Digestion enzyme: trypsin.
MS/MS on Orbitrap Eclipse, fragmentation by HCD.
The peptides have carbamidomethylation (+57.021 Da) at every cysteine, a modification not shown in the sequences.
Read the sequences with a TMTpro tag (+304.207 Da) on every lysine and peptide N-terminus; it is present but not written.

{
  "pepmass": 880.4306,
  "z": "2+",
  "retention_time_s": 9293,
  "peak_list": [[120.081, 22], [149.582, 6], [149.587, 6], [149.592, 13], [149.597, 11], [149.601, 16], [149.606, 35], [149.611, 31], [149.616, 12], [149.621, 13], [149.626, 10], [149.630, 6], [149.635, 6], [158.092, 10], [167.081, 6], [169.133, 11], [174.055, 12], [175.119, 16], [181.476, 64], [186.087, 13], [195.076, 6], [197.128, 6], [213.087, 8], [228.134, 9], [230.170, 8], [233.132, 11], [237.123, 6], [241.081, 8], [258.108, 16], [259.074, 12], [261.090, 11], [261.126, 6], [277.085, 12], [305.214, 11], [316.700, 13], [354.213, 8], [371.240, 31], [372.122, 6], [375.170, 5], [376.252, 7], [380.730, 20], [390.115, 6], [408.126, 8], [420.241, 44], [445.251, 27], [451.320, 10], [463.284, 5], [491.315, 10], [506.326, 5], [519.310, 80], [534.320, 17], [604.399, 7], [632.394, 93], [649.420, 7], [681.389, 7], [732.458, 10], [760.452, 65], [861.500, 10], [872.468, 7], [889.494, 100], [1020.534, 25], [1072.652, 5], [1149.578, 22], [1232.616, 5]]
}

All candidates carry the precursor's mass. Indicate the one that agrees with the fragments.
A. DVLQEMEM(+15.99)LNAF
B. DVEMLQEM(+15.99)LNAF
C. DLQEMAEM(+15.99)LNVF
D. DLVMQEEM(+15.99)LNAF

A, that is, DVLQEMEM(+15.99)LNAF.

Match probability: 99%
Annotation: y2 +AF at 237.123 | b1 +D at 420.241 | b2 +V at 519.310 | b3 +L at 632.394 | b4 +Q at 760.452 | b5 +E at 889.494 | b6 +M at 1020.534 | b7 +E at 1149.578 | b5-NH3 at 872.468 | b8-CH4SO at 1232.616 | a2 at 491.315 | a3 at 604.399 | a4 at 732.458 | a5 at 861.500 | int(NA-CO) at 158.092 | int(NA) at 186.087 | int(LN) at 228.134 | int(M(+15.99)L-CO) at 233.132 | int(QE) at 258.108 | int(EM(+15.99)-H2O) at 259.074 | int(EM) at 261.090 | int(M(+15.99)L) at 261.126 | int(EM(+15.99)) at 277.085 | int(M(+15.99)LN) at 375.170 | int(MEM(+15.99)-H2O) at 390.115 | int(MEM(+15.99)) at 408.126 | immonium F at 120.081 | whole tag at 305.214